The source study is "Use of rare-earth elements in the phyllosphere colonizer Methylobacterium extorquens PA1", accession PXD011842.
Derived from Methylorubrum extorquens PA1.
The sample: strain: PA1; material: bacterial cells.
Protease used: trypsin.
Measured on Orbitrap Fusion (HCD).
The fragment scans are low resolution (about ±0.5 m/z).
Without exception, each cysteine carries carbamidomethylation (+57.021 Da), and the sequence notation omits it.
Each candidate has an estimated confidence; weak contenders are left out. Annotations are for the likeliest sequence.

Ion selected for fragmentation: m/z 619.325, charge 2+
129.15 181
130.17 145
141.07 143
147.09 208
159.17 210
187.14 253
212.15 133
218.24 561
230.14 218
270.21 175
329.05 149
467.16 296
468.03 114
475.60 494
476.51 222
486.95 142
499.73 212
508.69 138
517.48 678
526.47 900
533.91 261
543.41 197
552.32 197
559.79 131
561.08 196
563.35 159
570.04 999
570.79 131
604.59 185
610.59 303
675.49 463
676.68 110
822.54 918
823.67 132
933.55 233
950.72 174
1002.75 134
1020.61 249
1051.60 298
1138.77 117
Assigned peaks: y10++ 570.04; y7 822.54; y9++ 526.47; y9-H2O++ 517.48; y2 218.24; y8++ or y4 475.60; y6 675.49; precursor-H2O++ 610.59; y9 1051.60; b2 187.14; b9 1020.61; y8-NH3 933.55; a2 159.17; y1 147.09; y10-H2O++ 561.08; y1-H2O 129.15; b3-H2O 270.21; y8 950.72; b5 563.35; y7 13C 823.67; y10 1138.77; y6 13C 676.68
Peptide call: VSTQFAEKEAK
Estimated confidence: 0.99
Mods: none; Intensity explained: 72%; Backbone bonds with an ion: 7 of 10